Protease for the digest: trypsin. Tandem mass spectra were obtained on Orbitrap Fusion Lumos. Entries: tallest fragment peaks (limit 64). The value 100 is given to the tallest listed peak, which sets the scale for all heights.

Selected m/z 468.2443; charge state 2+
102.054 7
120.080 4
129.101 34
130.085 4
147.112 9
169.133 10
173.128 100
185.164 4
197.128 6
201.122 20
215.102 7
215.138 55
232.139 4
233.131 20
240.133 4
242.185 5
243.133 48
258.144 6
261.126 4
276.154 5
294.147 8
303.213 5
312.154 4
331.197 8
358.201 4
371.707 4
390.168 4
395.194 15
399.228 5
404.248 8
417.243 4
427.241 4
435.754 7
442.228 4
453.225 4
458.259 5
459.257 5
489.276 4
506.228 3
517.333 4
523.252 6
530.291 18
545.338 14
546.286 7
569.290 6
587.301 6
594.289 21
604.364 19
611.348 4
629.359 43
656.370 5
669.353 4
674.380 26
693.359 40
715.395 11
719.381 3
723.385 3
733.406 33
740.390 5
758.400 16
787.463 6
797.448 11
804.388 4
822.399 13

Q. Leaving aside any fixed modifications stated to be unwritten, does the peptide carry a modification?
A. Yes, this peptide carries oxidation on M7.

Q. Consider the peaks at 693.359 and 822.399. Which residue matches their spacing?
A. The gap comes to 129.040. The residue that fits is glutamate (E), residue mass 129.043.

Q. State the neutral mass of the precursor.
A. 934.474 Da, obtained as 2 × (m/z − 1.00728).

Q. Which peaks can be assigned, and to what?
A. {"imm(E)": 102.054, "y1-H2O": 129.101, "y1-NH3": 130.085, "y1": 147.112, "a2": 215.138, "b2": 243.133, "y2": 294.147, "y3-CH4SO": 331.197, "y3": 395.194, "y4-CH4SO": 459.257, "y4-NH3": 506.228, "y4": 523.252, "y5-CH4SO": 530.291, "y5": 594.289, "y6-CH4SO": 629.359, "y6": 693.359, "y7-CH4SO": 758.400, "y7-H2O": 804.388, "y7": 822.399}

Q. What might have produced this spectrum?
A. IEVAQTM(+15.99)K
ID confidence: 0.99
Looks chimeric with: SLESLKEK (2+), giving b2 201.122, y2 276.154, y3 404.248, y4 517.333, y5 604.364, y6 733.406